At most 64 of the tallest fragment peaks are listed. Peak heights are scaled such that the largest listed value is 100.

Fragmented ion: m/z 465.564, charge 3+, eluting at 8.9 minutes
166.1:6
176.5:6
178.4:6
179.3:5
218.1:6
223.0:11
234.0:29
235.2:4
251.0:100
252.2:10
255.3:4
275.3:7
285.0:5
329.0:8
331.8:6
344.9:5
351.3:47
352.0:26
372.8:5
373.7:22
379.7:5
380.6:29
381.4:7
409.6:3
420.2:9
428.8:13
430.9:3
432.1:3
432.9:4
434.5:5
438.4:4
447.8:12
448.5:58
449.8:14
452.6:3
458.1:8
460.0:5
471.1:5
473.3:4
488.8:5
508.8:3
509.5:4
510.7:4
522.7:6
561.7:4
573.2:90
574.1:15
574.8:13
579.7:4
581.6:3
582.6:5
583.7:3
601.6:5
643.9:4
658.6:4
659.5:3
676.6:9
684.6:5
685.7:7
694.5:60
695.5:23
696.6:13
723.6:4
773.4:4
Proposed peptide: LHEAAGDGRDTPR (more likely than not)
Ion assignments: 373.7: y(3), 351.3: y(6)++, 573.2: y(11)++, 380.6: b(3), 694.5: b(7), 676.6: b(7)-H2O, 381.4: b(3) 13C, 695.5: b(7) 13C

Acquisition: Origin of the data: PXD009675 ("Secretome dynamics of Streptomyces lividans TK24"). Sample: Streptomyces lividans TK24. Sample conditions: strain: TK24; material: culture supernatant (secretome); medium: minimal medium; time: late-log exponential phase; method: in-solution digestion. Protein cleavage by trypsin. The fragmentation method was CID. Fragment tolerance: 0.5 m/z.